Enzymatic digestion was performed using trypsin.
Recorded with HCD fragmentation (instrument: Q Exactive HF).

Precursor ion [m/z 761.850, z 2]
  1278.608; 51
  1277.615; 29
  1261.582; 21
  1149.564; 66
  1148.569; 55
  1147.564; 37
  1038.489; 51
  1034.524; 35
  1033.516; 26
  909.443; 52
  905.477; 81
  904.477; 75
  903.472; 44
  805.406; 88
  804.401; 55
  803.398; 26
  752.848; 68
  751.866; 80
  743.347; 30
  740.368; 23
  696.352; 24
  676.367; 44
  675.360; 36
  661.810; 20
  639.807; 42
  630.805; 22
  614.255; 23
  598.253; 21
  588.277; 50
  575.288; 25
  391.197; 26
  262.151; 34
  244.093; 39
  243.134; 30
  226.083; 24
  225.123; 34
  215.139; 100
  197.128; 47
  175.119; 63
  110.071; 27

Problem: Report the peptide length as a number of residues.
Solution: Peptide length = 12 residues.

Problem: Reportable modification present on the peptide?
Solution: No modification to report.

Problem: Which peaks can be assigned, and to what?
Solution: y(1) (175.119), y(2) (262.151), y(3) (391.197), y(7) (909.443), y(8) (1038.489), y(9)²⁺ (588.277), y(10)²⁺ (661.810), b(5) (614.255), prec-H2O²⁺ (752.848), imm H (110.071)

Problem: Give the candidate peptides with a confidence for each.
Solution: EAFHEFQKDESR
Certainty: firm, 99%

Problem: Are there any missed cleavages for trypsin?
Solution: Cleavage did not occur after K8; the total is 1.

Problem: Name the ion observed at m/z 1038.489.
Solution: The ion y(8) gives the peak at m/z 1038.489; it corresponds to the last 8 residues (EFQKDESR), charge 1+.